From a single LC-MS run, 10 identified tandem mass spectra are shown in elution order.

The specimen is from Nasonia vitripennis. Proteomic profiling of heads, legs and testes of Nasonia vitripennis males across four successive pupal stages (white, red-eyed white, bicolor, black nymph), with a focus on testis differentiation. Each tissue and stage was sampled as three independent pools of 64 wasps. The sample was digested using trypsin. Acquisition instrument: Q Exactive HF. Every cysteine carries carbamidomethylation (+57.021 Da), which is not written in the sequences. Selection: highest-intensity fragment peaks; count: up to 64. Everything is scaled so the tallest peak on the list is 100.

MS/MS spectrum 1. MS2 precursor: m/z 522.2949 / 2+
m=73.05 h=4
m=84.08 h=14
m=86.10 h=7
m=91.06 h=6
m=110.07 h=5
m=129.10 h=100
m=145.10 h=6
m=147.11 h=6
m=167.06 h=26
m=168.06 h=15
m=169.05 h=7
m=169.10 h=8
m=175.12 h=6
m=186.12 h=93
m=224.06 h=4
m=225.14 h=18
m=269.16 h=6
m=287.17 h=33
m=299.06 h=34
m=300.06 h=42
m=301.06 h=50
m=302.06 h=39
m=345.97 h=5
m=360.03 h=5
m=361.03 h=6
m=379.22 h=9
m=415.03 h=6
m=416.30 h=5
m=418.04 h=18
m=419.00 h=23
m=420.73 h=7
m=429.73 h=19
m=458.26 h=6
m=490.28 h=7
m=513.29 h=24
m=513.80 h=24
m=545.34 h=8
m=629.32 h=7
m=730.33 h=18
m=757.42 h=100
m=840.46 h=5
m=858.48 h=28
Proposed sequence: GKTPDEIRK [secure, 99%]
Elemental formula: C44H78N14O15 | Precursor mass error: -1.8 ppm | Backbone bonds with an ion: 5 of 8 | Residues the ladder does not order: G1-K2, P4-D5, I7-R8
Peak identities:
147.11 → y1
416.30 → y3
545.34 → y4
757.42 → y6
379.22 → y6²⁺
858.48 → y7
429.73 → y7²⁺
186.12 → b2
287.17 → b3
129.10 → y1-H2O
840.46 → y7-H2O
420.73 → y7-H2O²⁺
169.10 → b2-NH3
269.16 → b3-H2O
513.29 → parent-H2O²⁺
84.08 → K-NH3 immonium
86.10 → L/I immonium
513.80 → parent-H2O²⁺+i

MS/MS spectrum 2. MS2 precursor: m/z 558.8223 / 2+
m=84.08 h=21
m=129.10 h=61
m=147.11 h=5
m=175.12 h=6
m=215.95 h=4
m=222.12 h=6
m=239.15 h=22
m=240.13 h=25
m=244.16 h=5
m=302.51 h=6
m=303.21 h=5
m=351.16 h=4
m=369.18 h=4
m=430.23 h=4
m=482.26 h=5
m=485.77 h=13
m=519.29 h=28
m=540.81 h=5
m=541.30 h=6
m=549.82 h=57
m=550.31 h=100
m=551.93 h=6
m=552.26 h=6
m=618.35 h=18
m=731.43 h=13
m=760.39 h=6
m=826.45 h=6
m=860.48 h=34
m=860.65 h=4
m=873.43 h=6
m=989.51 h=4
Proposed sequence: QKELVSERK [secure, 99%]
Elemental formula: C47H85N15O16 | Precursor mass error: +0.2 ppm | Backbone bonds with an ion: 6 of 8 | Residues the ladder does not order: Q1-K2, S6-E7
Peak identities:
147.11 → y1
303.21 → y2
519.29 → y4
618.35 → y5
731.43 → y6
860.48 → y7
485.77 → b8²⁺
129.10 → y1-H2O
239.15 → b2-H2O
240.13 → b2-NH3
369.18 → b3-NH3
482.26 → b4-NH3
549.82 → parent-H2O²⁺
550.31 → parent-NH3²⁺
84.08 → K-NH3 immonium

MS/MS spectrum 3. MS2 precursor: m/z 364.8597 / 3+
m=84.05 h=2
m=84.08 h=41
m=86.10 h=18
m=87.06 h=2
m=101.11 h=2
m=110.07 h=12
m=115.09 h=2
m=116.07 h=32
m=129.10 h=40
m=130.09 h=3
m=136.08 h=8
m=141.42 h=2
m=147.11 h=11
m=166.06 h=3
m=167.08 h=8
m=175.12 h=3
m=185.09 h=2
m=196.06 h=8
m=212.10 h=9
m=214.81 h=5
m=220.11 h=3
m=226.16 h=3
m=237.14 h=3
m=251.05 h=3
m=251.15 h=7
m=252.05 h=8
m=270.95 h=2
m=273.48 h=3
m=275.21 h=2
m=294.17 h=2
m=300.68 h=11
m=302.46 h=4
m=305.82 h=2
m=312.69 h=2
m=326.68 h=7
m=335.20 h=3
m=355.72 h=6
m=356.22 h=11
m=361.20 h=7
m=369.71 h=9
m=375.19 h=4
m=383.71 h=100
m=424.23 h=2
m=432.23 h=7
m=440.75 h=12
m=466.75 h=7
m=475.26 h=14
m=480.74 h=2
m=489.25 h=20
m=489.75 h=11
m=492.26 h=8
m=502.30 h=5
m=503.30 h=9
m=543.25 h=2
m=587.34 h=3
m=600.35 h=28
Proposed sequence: RRGPNANPNP [probable, 90%]
Elemental formula: C44H73N19O14 | Precursor mass error: -1.1 ppm | Backbone bonds with an ion: 4 of 9 | Residues the ladder does not order: R1-A6
Peak identities:
116.07 → y1
326.68 → b6²⁺
383.71 → b7²⁺
432.23 → b8²⁺
489.25 → b9²⁺
212.10 → y2-H2O
375.19 → b7-NH3²⁺
480.74 → b9-NH3²⁺
87.06 → N immonium

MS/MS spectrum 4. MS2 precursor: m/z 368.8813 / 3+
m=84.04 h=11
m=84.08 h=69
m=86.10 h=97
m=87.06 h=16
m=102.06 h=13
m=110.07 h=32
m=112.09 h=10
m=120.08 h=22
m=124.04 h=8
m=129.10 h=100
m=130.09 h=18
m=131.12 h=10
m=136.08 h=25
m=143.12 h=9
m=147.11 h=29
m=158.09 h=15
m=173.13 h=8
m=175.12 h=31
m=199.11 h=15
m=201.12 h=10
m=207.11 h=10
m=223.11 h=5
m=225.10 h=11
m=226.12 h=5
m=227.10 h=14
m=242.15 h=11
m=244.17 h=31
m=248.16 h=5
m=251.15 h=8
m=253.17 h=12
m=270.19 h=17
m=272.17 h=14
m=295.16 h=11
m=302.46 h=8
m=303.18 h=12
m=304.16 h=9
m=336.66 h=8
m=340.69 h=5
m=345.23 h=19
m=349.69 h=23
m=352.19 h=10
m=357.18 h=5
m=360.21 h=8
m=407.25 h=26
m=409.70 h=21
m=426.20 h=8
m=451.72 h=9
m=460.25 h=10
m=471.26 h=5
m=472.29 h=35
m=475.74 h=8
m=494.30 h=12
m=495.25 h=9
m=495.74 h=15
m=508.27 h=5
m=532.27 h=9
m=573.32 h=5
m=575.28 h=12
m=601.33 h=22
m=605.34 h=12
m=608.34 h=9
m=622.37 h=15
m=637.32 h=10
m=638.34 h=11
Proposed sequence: LRHPETVPR [secure, 99%]
Elemental formula: C48H81N17O13 | Precursor mass error: +1.9 ppm | Backbone bonds with an ion: 6 of 8 | Residues the ladder does not order: L1-R2, T6-V7
Peak identities:
175.12 → y1
272.17 → y2
472.29 → y4
601.33 → y5
349.69 → y6²⁺
270.19 → b2
407.25 → b3
158.09 → y1-NH3
340.69 → y6-H2O²⁺
409.70 → y7-NH3²⁺
253.17 → b2-NH3
84.04 → E-H2O immonium
86.10 → L/I immonium
102.06 → E immonium
110.07 → H immonium
112.09 → R-NH3 immonium

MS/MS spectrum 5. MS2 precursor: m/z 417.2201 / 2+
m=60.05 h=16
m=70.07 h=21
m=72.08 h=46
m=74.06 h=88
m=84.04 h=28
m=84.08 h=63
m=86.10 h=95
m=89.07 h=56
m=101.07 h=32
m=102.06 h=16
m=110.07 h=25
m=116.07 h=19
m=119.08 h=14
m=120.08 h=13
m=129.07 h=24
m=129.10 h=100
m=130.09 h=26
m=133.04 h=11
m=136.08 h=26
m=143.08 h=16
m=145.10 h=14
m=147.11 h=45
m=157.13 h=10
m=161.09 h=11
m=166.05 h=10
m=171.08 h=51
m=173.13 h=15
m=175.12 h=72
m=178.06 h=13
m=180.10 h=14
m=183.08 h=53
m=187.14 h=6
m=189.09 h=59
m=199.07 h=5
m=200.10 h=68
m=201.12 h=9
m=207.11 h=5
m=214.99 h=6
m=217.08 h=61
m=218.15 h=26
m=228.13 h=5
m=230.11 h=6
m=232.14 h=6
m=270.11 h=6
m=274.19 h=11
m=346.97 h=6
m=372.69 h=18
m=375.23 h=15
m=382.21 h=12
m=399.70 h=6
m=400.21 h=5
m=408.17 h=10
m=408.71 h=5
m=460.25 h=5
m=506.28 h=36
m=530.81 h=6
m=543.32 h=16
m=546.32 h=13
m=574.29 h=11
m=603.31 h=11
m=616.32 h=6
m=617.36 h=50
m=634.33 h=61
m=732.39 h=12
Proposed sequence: TDAQSLAK [secure, 99%]
Elemental formula: C34H60N10O14 | Precursor mass error: -4.1 ppm | Backbone bonds with an ion: 5 of 7 | Residues the ladder does not order: Q4-L6
Peak identities:
147.11 → y1
218.15 → y2
546.32 → y5
617.36 → y6
732.39 → y7
217.08 → b2
129.10 → y1-H2O
130.09 → y1-NH3
201.12 → y2-NH3
199.07 → b2-H2O
270.11 → b3-H2O
74.06 → a1
189.09 → a2
408.71 → parent-NH3²⁺
60.05 → S immonium
84.04 → Q-NH3 immonium
84.08 → K-NH3 immonium
86.10 → L/I immonium
101.07 → Q immonium

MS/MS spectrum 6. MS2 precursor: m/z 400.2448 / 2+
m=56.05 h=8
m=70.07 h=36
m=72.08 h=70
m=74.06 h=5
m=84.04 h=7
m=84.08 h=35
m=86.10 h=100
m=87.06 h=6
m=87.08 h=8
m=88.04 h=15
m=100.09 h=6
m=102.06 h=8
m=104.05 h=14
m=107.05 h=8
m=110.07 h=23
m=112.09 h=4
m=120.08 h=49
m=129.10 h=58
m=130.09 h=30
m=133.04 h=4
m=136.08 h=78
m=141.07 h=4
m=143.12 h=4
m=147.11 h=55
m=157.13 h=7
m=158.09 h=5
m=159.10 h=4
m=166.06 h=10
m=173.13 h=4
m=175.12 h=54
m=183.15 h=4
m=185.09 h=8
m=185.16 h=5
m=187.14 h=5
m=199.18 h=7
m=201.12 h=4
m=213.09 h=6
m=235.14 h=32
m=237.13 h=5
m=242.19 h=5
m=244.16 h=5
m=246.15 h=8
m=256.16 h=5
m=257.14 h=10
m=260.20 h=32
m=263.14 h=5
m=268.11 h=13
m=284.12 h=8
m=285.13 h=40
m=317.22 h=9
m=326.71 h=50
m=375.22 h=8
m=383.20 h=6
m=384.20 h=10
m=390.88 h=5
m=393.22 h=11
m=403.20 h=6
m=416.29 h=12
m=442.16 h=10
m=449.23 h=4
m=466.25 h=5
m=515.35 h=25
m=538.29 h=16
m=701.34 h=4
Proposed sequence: FHVVGLK [secure, 99%]
Elemental formula: C39H62N10O8 | Precursor mass error: -0.2 ppm | Backbone bonds with an ion: 6 of 6 | Residues the ladder does not order: none
Peak identities:
147.11 → y1
260.20 → y2
317.22 → y3
416.29 → y4
515.35 → y5
326.71 → y6²⁺
285.13 → b2
384.20 → b3
129.10 → y1-H2O
130.09 → y1-NH3
242.19 → y2-H2O
257.14 → a2
237.13 → int(HV)
256.16 → int(VVG)
393.22 → int(HVVG)
72.08 → V immonium
84.08 → K-NH3 immonium
86.10 → L/I immonium
110.07 → H immonium
120.08 → F immonium

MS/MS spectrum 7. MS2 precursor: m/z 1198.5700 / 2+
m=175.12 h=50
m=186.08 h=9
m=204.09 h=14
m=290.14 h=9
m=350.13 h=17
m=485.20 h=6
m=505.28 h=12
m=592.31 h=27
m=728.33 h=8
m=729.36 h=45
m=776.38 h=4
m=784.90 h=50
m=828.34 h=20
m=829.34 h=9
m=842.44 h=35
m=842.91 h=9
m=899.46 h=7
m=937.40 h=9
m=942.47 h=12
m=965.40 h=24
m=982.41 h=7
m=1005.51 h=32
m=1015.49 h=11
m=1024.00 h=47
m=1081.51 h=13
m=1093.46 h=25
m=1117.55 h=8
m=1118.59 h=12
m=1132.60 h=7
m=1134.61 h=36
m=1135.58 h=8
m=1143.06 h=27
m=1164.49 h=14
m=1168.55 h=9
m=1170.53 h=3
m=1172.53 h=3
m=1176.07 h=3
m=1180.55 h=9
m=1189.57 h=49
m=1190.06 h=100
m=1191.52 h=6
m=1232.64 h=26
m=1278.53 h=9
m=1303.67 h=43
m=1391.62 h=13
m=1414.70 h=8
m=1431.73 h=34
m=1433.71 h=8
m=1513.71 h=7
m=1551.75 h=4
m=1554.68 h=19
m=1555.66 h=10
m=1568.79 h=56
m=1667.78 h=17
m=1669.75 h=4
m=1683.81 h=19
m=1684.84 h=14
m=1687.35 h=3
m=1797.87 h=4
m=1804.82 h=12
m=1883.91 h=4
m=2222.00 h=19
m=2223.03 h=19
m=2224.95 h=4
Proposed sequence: YADYSLDHQANLYLHSSKDR [secure, 99%]
Elemental formula: C105H154N30O35 | Precursor mass error: +2.6 ppm | Backbone bonds with an ion: 16 of 19 | Residues the ladder does not order: Y1-A2, S5-L6, S17-K18
Peak identities:
175.12 → y1
290.14 → y2
505.28 → y4
592.31 → y5
729.36 → y6
842.44 → y7
1005.51 → y8
1118.59 → y9
1232.64 → y10
1303.67 → y11
1431.73 → y12
1568.79 → y13
784.90 → y13²⁺
1683.81 → y14
942.47 → y16²⁺
1024.00 → y17²⁺
1081.51 → y18²⁺
350.13 → b3
828.34 → b7
965.40 → b8
1093.46 → b9
1164.49 → b10
1278.53 → b11
1391.62 → b12
1554.68 → b13
1667.78 → b14
1804.82 → b15
2222.00 → b19
1414.70 → y12-NH3
1551.75 → y13-NH3
776.38 → y13-NH3²⁺
1015.49 → y17-NH3²⁺
937.40 → a8
1190.06 → parent-NH3²⁺

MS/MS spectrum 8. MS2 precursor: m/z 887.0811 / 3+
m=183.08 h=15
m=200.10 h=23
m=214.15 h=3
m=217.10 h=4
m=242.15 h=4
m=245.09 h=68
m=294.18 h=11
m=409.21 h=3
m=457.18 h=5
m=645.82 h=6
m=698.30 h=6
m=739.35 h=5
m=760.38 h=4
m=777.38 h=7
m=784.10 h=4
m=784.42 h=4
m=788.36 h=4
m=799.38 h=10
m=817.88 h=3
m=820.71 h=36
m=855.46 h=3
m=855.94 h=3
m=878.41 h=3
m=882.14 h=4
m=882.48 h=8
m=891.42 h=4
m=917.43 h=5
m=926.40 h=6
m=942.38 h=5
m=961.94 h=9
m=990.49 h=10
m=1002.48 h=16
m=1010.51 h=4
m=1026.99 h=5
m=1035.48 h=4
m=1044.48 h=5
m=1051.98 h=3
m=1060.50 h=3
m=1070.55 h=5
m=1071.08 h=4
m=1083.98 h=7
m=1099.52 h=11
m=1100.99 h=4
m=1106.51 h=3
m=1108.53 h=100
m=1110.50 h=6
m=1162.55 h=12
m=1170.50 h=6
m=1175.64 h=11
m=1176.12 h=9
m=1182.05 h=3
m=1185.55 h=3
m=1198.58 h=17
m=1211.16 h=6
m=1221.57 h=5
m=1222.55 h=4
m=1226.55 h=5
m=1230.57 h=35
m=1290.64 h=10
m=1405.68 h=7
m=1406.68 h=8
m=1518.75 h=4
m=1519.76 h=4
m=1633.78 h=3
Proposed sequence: AQPM(+15.99)PDGLAEDIDKGDVNPRDDFK [secure, 99%]
Elemental formula: C112H175N31O42S | Precursor mass error: -0.6 ppm | Backbone bonds with an ion: 15 of 23 | Residues the ladder does not order: A1-Q2, P5-D6, G7-L8, A9-E10, G15-D16, P19-D21, F23-K24
Peak identities:
294.18 → y2
409.21 → y3
777.38 → y6
891.42 → y7
990.49 → y8
1162.55 → y10
1290.64 → y11
645.82 → y11²⁺
1405.68 → y12
1518.75 → y13
1633.78 → y14
917.43 → y16²⁺
1002.48 → y18²⁺
1108.53 → y20²⁺
1182.05 → y21²⁺
788.36 → y21³⁺
1230.57 → y22²⁺
820.71 → y22³⁺
200.10 → b2
1099.52 → y20-H2O²⁺
1198.58 → y22-CH4SO²⁺
1221.57 → y22-H2O²⁺
183.08 → b2-NH3
217.10 → int(PM(+15.99)-CO)
242.15 → int(GLA)
245.09 → int(PM(+15.99))
457.18 → int(PM(+15.99)PD)
1406.68 → y12+i
1519.76 → y13+i

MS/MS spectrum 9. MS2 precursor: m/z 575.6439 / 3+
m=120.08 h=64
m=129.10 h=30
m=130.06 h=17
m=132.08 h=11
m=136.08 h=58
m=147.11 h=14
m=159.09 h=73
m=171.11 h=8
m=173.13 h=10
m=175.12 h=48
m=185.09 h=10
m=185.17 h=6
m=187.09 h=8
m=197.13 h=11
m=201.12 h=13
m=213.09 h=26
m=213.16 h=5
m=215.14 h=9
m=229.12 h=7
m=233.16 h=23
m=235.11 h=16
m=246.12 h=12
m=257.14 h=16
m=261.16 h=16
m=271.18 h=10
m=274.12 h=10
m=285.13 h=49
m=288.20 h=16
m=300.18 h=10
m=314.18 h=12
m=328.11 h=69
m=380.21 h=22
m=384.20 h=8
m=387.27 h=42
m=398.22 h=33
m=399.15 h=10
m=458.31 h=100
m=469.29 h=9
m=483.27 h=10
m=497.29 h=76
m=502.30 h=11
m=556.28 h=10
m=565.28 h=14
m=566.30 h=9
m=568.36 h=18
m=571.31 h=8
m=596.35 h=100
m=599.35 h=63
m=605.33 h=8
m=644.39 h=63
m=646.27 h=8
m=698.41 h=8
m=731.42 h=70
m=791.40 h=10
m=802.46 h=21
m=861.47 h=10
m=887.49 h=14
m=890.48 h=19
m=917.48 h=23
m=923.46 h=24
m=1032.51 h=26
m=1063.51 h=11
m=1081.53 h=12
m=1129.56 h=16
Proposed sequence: HFIVVPDDASWAVLR [secure, 99%]
Elemental formula: C81H121N21O21 | Precursor mass error: +3.1 ppm | Backbone bonds with an ion: 13 of 14 | Residues the ladder does not order: H1-F2
Peak identities:
175.12 → y1
288.20 → y2
387.27 → y3
458.31 → y4
644.39 → y5
731.42 → y6
802.46 → y7
917.48 → y8
1032.51 → y9
1129.56 → y10
565.28 → y10²⁺
285.13 → b2
398.22 → b3
497.29 → b4
596.35 → b5
923.46 → b8
1081.53 → b10
271.18 → y2-NH3
314.18 → y5-NH3²⁺
556.28 → y10-H2O²⁺
380.21 → b3-H2O
257.14 → a2
469.29 → a4
568.36 → a5
171.11 → int(AV)
185.09 → int(PD-CO)
185.17 → int(IV-CO)
197.13 → int(VP)
213.09 → int(PD)
213.16 → int(IV)
233.16 → int(FI-CO)
246.12 → int(SW-CO)
261.16 → int(FI)
274.12 → int(SW)
328.11 → int(PDD)
399.15 → int(PDDA)
120.08 → F immonium
159.09 → W immonium

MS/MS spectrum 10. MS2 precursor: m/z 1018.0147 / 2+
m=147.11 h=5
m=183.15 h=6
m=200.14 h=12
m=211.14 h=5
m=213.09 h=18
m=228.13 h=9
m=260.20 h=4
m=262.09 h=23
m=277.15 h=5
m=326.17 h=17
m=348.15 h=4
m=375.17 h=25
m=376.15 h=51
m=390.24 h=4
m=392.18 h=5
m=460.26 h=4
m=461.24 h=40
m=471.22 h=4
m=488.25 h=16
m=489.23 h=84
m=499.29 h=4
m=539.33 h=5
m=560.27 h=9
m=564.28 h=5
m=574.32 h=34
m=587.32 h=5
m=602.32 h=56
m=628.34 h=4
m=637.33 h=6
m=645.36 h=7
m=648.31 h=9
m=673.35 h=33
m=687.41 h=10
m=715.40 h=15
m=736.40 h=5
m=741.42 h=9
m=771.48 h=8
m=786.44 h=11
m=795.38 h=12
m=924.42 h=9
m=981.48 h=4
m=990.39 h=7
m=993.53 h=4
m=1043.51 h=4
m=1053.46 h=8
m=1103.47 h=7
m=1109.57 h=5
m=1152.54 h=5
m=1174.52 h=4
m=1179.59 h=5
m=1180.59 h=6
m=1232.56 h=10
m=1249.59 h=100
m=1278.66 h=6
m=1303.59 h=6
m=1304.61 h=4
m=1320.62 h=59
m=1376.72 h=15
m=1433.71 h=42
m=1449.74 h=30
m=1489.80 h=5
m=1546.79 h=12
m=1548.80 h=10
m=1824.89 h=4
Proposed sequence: IPDYIIAPVEEFCNNIK [secure, 99%]
Elemental formula: C93H143N21O28S | Precursor mass error: +0.8 ppm | Backbone bonds with an ion: 13 of 16 | Residues the ladder does not order: I1-P2, C13-N15
Peak identities:
147.11 → y1
260.20 → y2
648.31 → y5
795.38 → y6
924.42 → y7
1053.46 → y8
1152.54 → y9
1249.59 → y10
1320.62 → y11
1433.71 → y12
1546.79 → y13
1824.89 → y15
211.14 → b2
326.17 → b3
489.23 → b4
602.32 → b5
715.40 → b6
786.44 → b7
1232.56 → y10-NH3
1303.59 → y11-NH3
471.22 → b4-H2O
183.15 → a2
461.24 → a4
574.32 → a5
687.41 → a6
200.14 → int(NI-CO)
213.09 → int(PD)
228.13 → int(NI)
277.15 → int(YI)
376.15 → int(PDY)
392.18 → int(DYI)
673.35 → int(PDYIIA)
Likely co-fragmented peptide: NM(+15.99)IIVPEMVGSIVGVYNGK, 2+, precursor 1018.52. Ions: b2 262.09, b3 375.17, b4 488.25, b5 587.32, y6 637.33, y7 736.40, y10 993.53, y14 1449.74, y15 1548.80